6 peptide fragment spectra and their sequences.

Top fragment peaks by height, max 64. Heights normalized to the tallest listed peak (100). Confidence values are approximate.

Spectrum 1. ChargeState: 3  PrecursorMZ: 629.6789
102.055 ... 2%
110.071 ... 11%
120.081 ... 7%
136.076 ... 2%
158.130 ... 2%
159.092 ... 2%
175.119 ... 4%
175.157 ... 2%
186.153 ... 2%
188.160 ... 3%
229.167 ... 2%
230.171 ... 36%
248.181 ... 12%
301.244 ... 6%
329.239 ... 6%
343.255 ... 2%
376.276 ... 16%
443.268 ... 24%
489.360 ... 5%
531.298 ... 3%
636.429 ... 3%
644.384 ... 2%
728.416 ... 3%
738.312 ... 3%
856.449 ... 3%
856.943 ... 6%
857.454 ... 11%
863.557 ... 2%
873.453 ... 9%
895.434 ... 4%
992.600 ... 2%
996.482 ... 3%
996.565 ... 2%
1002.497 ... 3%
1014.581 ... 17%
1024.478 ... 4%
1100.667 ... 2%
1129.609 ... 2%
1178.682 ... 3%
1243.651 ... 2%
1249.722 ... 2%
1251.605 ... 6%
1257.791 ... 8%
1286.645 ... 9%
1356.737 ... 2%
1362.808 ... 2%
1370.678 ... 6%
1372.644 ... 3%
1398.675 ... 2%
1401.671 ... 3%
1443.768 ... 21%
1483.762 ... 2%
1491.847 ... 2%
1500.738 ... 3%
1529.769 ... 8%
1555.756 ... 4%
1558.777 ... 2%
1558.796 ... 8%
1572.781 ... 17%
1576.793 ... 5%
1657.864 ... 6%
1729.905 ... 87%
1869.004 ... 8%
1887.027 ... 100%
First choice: (+229.16)-VDSLNDEINFLK(+229.16), carrying a sodium ion in place of a proton (+21.982 Da) at an undetermined site - probable, 90%
From protein: Keratin, type II cytoskeletal 4 (KRT4, P19013)
Residues: 262-273
Observed mass: 1886.015 Da
Explained peaks: 120.081 [F immonium] | 230.171 [cleaved tag] | 301.244 [a1] | 329.239 [b1] | 376.276 [y1] | 489.360 [y2] | 531.298 [b3] | 636.429 [y3] | 644.384 [b4] | 863.557 [y5] | 873.453 [b6] | 996.482 [a7] | 996.565 [y6-H2O] | 1014.581 [y6] | 1024.478 [b7] | 1129.609 [y7] | 1243.651 [y8] | 1251.605 [b9] | 1356.737 [y9] | 1370.678 [a10] | 1398.675 [b10] | 1443.768 [y10] | 1558.796 [y11] | 1887.027 [parent]

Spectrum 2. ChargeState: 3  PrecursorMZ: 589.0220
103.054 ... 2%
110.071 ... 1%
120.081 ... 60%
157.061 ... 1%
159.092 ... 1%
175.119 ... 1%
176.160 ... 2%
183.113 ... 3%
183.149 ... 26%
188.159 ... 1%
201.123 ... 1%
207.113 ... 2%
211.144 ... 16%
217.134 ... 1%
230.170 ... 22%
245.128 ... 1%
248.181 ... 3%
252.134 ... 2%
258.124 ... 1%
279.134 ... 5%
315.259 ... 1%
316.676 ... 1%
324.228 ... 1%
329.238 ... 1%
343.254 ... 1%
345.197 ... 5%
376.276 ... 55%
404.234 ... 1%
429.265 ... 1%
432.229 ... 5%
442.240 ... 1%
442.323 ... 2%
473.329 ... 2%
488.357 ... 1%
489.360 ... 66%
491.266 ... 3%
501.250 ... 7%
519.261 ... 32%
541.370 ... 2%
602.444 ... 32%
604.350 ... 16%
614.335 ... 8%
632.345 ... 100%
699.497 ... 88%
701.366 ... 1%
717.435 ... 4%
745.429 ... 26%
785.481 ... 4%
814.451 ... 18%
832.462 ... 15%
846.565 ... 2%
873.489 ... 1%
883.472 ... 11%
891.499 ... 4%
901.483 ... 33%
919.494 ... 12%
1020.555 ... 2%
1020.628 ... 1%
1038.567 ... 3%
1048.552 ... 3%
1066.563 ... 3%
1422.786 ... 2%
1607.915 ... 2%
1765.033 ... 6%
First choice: (+229.16)-DSSLISSFPLLK(+229.16) - confident, 99%
Elemental formula: C76[13C]8H139N15[15N]2O23
Error: +0.2 ppm
Explained intensity: 91%
Backbone bonds with an ion: 11 of 11
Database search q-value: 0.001
Observed mass: 1764.044 Da
Order not fixed by the main ion series: none
Explained peaks: 120.081 [F immonium] | 183.113 [SL-H2O internal] | 183.149 [PL-CO internal] | 201.123 [SL internal] | 211.144 [PL internal] | 217.134 [FP-CO internal] | 230.170 [cleaved tag] | 245.128 [FP internal] | 324.228 [PLL internal] | 345.197 [b1] | 376.276 [y1] | 404.234 [a2] | 432.229 [b2] | 489.360 [y2] | 491.266 [a3] | 501.250 [b3-H2O] | 519.261 [b3] | 602.444 [y3] | 604.350 [a4] | 614.335 [b4-H2O] | 632.345 [b4] | 699.497 [y4] | 717.435 [a5] | 745.429 [b5] | 814.451 [b6-H2O] | 832.462 [b6] | 846.565 [y5] | 891.499 [a7] | 901.483 [b7-H2O] | 919.494 [b7] | 1020.628 [y7] | 1038.567 [a8] | 1048.552 [b8-H2O] | 1066.563 [b8]

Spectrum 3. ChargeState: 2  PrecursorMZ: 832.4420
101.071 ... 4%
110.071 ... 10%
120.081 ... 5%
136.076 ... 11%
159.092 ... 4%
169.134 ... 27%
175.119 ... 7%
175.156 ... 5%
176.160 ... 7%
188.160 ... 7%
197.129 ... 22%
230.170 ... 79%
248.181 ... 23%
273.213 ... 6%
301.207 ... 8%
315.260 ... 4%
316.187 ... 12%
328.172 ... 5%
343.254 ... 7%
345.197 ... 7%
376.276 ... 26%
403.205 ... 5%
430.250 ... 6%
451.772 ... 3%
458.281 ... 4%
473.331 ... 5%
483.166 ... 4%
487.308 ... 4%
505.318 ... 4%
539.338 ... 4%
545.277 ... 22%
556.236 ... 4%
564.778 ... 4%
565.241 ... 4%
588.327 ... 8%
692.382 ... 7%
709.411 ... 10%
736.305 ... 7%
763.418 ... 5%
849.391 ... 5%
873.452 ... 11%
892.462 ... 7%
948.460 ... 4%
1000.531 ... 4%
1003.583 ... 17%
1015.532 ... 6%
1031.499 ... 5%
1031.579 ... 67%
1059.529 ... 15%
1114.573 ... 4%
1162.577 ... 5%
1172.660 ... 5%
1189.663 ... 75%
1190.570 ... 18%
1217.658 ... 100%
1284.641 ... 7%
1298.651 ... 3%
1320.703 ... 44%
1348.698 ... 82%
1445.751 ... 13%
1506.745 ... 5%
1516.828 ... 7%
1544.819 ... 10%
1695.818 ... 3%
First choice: (+229.16)-AEDK(+229.16)EWMPVT - confident, 99%
Elemental formula: C69[13C]8H120N14[15N]2O22S
Error: +0.1 ppm
Explained intensity: 61%
Backbone bonds with an ion: 8 of 9
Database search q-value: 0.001
From protein: Small ribosomal subunit protein uS5 (RPS2, P15880)
Residues: 55-64
Observed mass: 1662.869 Da
Order not fixed by the main ion series: K4-E5
Explained peaks: 159.092 [W immonium] | 230.170 [cleaved tag] | 273.213 [a1] | 301.207 [b1] | 316.187 [y3] | 328.172 [MPV internal] | 430.250 [b2] | 545.277 [b3] | 1003.583 [a5] | 1031.579 [b5] | 1189.663 [a6] | 1217.658 [b6] | 1320.703 [a7] | 1348.698 [b7] | 1445.751 [b8] | 1516.828 [a9] | 1544.819 [b9]

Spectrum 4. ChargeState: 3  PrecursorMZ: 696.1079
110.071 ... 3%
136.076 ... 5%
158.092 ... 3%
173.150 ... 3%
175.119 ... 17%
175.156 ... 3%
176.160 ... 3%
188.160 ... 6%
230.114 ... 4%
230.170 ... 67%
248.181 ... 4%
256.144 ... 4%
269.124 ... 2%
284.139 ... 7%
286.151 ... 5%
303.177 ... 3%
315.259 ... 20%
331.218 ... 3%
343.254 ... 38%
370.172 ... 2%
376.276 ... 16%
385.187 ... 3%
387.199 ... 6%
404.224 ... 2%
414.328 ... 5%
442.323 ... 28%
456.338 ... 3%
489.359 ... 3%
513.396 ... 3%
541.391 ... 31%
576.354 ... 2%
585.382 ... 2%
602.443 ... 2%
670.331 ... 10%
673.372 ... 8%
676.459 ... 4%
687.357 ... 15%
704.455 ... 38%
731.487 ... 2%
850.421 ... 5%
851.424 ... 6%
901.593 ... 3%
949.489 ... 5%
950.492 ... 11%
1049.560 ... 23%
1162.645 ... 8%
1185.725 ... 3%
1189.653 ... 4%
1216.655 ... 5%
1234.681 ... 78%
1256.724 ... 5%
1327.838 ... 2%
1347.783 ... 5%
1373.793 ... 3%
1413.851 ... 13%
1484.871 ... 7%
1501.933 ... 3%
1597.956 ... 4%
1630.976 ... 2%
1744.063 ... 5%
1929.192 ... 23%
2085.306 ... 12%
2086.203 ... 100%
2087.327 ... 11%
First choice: (+229.16)-ILENK(+229.16)EGLELLK(+229.16) - confident, 99%
Elemental formula: C87[13C]12H171N18[15N]3O26
Error: +0.0 ppm
Explained intensity: 25%
Backbone bonds with an ion: 8 of 11
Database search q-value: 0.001
From protein: Alpha-enolase (ENO1, P06733)
Residues: 217-228
Observed mass: 2085.302 Da
Order not fixed by the main ion series: N4-E6, G7-L8
Explained peaks: 230.170 [cleaved tag] | 315.259 [a1] | 343.254 [b1] | 376.276 [y1] | 456.338 [b2] | 489.359 [y2] | 585.382 [b3] | 602.443 [y3] | 731.487 [y4] | 901.593 [y6] | 1185.725 [b6] | 1484.871 [b9] | 1501.933 [y9] | 1597.956 [b10] | 1630.976 [y10] | 1744.063 [y11]

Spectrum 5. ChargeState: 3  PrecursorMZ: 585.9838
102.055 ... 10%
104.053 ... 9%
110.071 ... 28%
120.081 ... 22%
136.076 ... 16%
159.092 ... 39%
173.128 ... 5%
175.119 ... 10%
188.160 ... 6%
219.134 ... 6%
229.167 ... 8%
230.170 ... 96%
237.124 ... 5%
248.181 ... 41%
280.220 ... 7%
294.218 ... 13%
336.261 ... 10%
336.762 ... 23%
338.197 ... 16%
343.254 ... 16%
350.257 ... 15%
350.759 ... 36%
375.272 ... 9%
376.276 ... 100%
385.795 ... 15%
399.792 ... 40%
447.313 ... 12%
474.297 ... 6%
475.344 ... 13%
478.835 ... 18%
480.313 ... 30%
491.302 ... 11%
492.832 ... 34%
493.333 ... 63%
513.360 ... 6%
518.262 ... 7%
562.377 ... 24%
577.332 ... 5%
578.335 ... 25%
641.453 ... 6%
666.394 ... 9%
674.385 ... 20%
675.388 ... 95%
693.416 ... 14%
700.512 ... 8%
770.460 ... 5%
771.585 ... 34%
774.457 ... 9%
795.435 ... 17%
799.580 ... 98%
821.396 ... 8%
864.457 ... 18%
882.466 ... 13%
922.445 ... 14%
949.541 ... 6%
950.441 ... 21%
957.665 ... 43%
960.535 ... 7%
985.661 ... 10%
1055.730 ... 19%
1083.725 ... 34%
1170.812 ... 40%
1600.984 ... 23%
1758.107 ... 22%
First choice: MLREYQELMSVK(+229.16) - probable, 90%
Elemental formula: C74[13C]4H131N18[15N]O22S2
Error: +1.9 ppm
Explained intensity: 22%
Backbone bonds with an ion: 6 of 11
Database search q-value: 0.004
From protein: Keratin, type II cytoskeletal 4 (KRT4, P19013)
Residues: 418-429
Observed mass: 1754.930 Da
Order not fixed by the main ion series: M1-Q6
Explained peaks: 102.055 [E immonium] | 104.053 [M immonium] | 136.076 [Y immonium] | 230.170 [cleaved tag] | 376.276 [y1] | 475.344 [y2] | 562.377 [y3] | 693.416 [y4] | 821.396 [b6] | 922.445 [a7] | 950.441 [b7]

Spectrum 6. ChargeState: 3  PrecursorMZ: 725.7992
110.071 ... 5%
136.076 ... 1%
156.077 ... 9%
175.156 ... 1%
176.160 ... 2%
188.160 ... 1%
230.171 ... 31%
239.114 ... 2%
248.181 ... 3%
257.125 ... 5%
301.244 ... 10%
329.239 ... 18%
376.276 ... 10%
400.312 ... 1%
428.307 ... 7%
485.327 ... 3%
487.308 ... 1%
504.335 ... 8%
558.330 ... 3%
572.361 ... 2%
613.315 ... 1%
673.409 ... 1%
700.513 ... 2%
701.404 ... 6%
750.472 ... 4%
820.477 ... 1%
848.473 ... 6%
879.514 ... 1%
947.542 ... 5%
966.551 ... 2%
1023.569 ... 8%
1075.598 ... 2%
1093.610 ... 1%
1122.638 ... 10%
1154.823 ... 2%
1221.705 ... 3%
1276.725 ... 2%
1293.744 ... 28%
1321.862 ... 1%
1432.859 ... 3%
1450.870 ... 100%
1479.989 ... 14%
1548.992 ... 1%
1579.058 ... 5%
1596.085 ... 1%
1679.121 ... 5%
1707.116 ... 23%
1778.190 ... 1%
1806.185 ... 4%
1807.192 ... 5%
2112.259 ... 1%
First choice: (+229.16)-LK(+229.16)PK(+229.16)PIDVQVITH - confident, 99%
Elemental formula: C93[13C]12H178N21[15N]3O24
Error: -0.1 ppm
Explained intensity: 30%
Backbone bonds with an ion: 8 of 12
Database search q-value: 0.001
From protein: Actin-related protein 3 (ACTR3, P61158)
Residues: 358-370
Observed mass: 2174.376 Da
Order not fixed by the main ion series: L1-K2, P3-K4, P5-D7
Explained peaks: 110.071 [H immonium] | 156.077 [y1] | 230.171 [cleaved tag] | 239.114 [y2-H2O] | 257.125 [y2] | 700.513 [b2] | 1154.823 [b4] | 1479.989 [b7] | 1579.058 [b8] | 1679.121 [a9] | 1707.116 [b9] | 1778.190 [a10] | 1806.185 [b10] | 1807.192 [b10 isotope]

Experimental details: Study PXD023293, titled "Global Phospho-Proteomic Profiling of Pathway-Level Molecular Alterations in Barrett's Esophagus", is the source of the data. Species sampled: Homo sapiens. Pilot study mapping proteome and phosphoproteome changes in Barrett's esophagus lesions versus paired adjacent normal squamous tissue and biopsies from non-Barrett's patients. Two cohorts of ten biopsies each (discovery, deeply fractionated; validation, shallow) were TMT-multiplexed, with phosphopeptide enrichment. Protein cleavage by trypsin. The instrument used was Q Exactive HF-X. Fragment m/z values are singly charged equivalents where a charge could be assigned, and as recorded otherwise.